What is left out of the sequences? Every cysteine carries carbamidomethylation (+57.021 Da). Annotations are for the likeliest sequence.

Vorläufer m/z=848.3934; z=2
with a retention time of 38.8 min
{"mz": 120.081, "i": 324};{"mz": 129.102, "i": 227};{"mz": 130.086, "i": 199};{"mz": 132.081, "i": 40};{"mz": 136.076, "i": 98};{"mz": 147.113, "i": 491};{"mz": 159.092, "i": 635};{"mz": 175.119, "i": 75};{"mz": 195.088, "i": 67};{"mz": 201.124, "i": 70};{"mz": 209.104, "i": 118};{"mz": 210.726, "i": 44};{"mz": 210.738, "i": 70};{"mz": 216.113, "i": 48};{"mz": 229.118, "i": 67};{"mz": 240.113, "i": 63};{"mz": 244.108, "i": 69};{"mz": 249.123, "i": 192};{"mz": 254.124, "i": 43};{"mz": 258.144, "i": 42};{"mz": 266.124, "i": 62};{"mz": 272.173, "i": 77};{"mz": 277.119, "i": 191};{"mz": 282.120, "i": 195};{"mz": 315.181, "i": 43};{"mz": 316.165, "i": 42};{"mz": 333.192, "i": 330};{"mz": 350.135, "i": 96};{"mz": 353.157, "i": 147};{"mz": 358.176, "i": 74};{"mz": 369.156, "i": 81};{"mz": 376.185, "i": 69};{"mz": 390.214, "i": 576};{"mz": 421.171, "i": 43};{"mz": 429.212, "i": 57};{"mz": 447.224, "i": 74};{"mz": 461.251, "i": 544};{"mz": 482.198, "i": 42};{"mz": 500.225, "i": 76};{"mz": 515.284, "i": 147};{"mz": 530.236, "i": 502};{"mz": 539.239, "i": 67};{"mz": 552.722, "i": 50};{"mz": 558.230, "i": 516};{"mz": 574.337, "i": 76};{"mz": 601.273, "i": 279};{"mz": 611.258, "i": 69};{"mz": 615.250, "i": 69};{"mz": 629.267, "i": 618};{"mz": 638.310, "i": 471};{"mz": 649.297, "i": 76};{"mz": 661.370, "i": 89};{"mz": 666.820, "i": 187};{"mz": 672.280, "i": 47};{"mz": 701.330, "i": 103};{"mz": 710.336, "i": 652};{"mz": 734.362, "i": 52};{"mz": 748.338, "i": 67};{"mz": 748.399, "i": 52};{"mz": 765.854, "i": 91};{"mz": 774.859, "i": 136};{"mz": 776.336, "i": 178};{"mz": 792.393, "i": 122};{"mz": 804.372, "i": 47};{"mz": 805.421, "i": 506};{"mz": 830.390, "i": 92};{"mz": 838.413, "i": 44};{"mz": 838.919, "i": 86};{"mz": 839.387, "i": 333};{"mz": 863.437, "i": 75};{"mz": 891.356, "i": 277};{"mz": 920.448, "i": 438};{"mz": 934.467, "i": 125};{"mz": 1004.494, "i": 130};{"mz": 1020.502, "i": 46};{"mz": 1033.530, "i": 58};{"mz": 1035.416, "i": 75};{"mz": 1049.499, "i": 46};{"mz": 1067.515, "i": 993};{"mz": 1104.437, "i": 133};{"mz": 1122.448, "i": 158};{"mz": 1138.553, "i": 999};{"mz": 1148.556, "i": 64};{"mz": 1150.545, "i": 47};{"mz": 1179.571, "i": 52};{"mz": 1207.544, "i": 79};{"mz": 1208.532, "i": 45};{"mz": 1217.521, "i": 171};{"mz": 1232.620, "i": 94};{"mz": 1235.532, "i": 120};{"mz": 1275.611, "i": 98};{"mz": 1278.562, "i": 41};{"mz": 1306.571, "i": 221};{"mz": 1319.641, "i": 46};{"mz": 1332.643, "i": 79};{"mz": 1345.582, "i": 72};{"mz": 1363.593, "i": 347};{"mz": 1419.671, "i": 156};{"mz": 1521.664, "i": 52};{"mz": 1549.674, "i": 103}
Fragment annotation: {"147.113": "y1+", "333.192": "y2+", "390.214": "y3+", "461.251": "y4+", "574.337": "y5+", "661.370": "y6+", "748.399": "y7+", "805.421": "y8+", "920.448": "y9+", "1067.515": "y10+", "1138.553": "y11+", "1275.611": "y12+", "638.310": "y12++", "1332.643": "y13+", "666.820": "y13++", "1419.671": "y14+", "710.336": "y14++", "774.859": "y15++", "277.119": "b2+", "421.171": "b4+", "558.230": "b5+", "629.267": "b6+", "776.336": "b7+", "891.356": "b8+", "1035.416": "b10+", "1122.448": "b11+", "1235.532": "b12+", "1306.571": "b13+", "1363.593": "b14+", "1549.674": "b15+", "129.102": "y1-H2O+", "130.086": "y1-NH3+", "315.181": "y2-H2O+", "316.165": "y2-NH3+", "1049.499": "y10-H2O+", "701.330": "y14-H2O++", "765.854": "y15-H2O++", "611.258": "b6-H2O+", "1104.437": "b11-H2O+", "552.722": "b11-H2O++", "1217.521": "b12-H2O+", "1345.582": "b14-H2O+", "249.123": "a2+", "530.236": "a5+", "601.273": "a6+", "748.338": "a7+", "1207.544": "a12+", "839.387": "precursor-H2O++", "195.088": "int GH", "201.124": "int SI", "209.104": "int HA", "216.113": "int GW-CO", "244.108": "int GW", "266.124": "int GHA", "282.120": "int SGH", "353.157": "int SGHA", "120.081": "imm(F)", "159.092": "imm(W)"}
Sequence: FESGHAFDGSSIAGWK (99%)
PTMs: none | Chemical formula: C77H106N20O24 | Theoretical neutral mass: 1694.7689 Da | Matched intensity: 83% | Source protein: Glutamine synthetase (glnA1, Q0K990) | Residues: 46-61 | Organism: Cupriavidus necator | Residues whose order the peaks leave open: none

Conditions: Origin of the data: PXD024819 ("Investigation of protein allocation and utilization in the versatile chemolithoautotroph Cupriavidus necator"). The sample derives from Cupriavidus necator H16. The protease used was trypsin. Acquired on Q Exactive HF with HCD.